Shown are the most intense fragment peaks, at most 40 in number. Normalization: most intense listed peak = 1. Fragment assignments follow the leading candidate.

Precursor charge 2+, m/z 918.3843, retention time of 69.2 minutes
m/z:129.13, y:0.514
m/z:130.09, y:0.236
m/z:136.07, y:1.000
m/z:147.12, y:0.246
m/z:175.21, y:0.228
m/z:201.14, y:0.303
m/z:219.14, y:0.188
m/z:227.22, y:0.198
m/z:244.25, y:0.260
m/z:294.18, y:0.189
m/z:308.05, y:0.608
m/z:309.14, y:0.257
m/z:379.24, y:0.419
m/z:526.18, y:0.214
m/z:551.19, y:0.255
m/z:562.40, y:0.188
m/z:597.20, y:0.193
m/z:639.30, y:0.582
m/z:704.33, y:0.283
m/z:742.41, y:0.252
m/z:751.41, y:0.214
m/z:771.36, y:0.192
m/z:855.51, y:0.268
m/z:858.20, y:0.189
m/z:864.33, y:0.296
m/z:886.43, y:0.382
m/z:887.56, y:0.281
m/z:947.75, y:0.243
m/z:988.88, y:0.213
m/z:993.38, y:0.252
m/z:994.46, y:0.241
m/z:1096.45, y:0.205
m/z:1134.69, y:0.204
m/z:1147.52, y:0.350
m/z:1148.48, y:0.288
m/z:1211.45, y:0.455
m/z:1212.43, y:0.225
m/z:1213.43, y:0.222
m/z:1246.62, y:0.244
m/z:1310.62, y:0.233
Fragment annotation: 147.12 is y(1) | 294.18 is y(2) | 551.19 is y(4) | 993.38 is y(8) | 1096.45 is y(9) | 1211.45 is y(10) | 1310.62 is y(11) | 308.05 is b(3) | 379.24 is b(4) | 526.18 is b(5) | 129.13 is y(1)-H2O | 597.20 is a(6) or y(10)-H2O(2+) | 136.07 is immonium Y | 1212.43 is y(10) M+1
Proposed peptides:
- SGYAFVDCPDETWAM(+15.99)K, probability 0.99
Modified residues: oxidation on M15
Error: -0.1 ppm
Explained intensity: 42%
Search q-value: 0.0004

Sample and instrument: The sample under study is from Xenopus laevis. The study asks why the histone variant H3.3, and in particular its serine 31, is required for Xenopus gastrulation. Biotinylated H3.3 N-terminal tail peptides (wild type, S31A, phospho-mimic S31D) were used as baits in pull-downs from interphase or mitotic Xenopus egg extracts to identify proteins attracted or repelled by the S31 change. Experimental condition: material: egg extract; extract: biotinylated H3.3 N-terminal tail peptide pull-down, streptavidin beads. The peptides result from digestion with trypsin. Instrument used: Orbitrap Fusion. Fragmentation used: HCD. Fragments were measured at unit resolution, so match them within 0.5 m/z.